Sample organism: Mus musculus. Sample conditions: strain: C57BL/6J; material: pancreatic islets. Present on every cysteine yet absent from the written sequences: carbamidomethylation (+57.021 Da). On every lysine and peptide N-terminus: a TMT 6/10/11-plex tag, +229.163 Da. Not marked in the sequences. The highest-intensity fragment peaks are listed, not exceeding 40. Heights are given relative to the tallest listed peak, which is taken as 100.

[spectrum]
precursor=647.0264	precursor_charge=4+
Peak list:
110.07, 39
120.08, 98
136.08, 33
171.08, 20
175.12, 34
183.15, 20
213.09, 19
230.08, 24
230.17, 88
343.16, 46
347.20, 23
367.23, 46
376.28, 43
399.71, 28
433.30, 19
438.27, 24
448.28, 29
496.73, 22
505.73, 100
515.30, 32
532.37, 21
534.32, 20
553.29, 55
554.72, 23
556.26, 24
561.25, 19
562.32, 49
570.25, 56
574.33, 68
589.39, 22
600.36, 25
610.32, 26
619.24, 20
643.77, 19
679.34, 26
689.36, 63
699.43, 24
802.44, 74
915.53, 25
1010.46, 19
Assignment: HADGS[Phospho]FS[Phospho]DEM[Oxidation]STILDNLATR 90%
PTMs: phosphorylation on S5, phosphorylation on S7 and oxidation on M10
From protein: Pro-glucagon (Gcg, P55095)
Organism: Mus musculus
Identified fragments:
120.08  Imm-F
230.17  tag ion
802.44  y7
574.33  y5
689.36  y6
553.29  b3
343.16  LDN internal
367.23  b1
110.07  Imm-H
175.12  y1
610.32  b4
679.34  b5-H3PO4
915.53  y8
230.08  DN internal
438.27  b2
554.72  b8-H3PO4(2+)
347.20  y3
619.24  b9-H3PO4(2+)